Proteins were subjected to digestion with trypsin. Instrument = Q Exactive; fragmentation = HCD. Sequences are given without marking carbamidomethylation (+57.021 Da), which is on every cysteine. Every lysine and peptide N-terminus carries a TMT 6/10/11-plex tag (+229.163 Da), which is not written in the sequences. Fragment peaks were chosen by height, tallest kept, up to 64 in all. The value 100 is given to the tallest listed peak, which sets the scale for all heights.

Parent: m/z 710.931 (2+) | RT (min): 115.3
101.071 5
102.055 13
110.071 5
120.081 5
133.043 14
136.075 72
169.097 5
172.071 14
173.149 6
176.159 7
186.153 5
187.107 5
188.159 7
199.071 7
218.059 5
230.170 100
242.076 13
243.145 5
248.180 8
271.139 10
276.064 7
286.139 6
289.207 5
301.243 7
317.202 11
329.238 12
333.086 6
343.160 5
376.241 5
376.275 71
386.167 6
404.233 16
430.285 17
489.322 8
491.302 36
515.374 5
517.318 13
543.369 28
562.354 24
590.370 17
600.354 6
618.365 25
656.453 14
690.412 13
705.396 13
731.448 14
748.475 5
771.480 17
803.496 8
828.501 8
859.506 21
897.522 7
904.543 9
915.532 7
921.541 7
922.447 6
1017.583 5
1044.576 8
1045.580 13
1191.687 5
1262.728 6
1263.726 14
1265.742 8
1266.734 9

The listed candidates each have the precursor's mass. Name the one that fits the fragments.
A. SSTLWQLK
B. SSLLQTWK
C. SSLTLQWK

C, sequence SSLTLQWK. The number of matched b and y ions is 6 for A, 8 for B and 12 for C.

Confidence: near certain, 99%
Peak labels: 376.275 is y1 +K, 562.354 is y2 +W, 690.412 is y3 +Q, 803.496 is y4 +L, 904.543 is y5 +T, 317.202 is b1 +S, 404.233 is b2 +S, 517.318 is b3 +L, 618.365 is b4 +T, 731.448 is b5 +L, 859.506 is b6 +Q, 1045.580 is b7 +W, 600.354 is b4-H2O, 289.207 is a1, 376.241 is a2, 489.322 is a3, 590.370 is a4, 101.071 is imm. Q, 230.170 is whole tag